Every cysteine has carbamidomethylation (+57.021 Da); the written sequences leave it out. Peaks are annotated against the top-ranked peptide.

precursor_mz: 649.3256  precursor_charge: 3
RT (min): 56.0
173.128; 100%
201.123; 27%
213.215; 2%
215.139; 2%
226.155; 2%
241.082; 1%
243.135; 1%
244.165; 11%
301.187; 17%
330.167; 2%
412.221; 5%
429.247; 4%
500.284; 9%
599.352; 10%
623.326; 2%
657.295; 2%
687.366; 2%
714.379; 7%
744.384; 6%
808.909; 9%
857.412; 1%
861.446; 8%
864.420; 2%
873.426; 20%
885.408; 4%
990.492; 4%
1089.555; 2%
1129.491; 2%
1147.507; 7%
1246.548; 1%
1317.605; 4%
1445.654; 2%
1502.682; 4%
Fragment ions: 173.128 a2 | 201.123 b2 | 215.139 internal LE-CO | 226.155 y2-H2O | 243.135 internal LE | 244.165 y2 | 301.187 y3 | 330.167 b3 | 412.221 y4-NH3 | 429.247 y4 | 500.284 y5 | 599.352 y6 | 687.366 y12(2+) | 714.379 y7 | 744.384 y13(2+) | 808.909 y14(2+) | 857.412 b7 | 861.446 y8 | 864.420 y15-H2O(2+) | 873.426 y15(2+) | 990.492 y9 | 1089.555 y10
Peptide: SLEENQRVEFDVAQGPK, confident
Molecular formula: C83H132N24O30 | Mass error: +0.4 ppm | Matched intensity: 89% | Cleavages seen: 13 of 16 | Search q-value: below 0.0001 | From protein: Cold-shock protein (NMQ05_00255, A0ACD4B6E2) | Position in protein: 42-58 | Observed mass: 1944.955 Da | Order not fixed by the main ion series: S1-L2, Q6-R7, P16-K17

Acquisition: Organism of origin: Microbacterium sp. Sample conditions: strain: Viu2A. Cleavage enzyme: trypsin. Instrument | Q Exactive HF.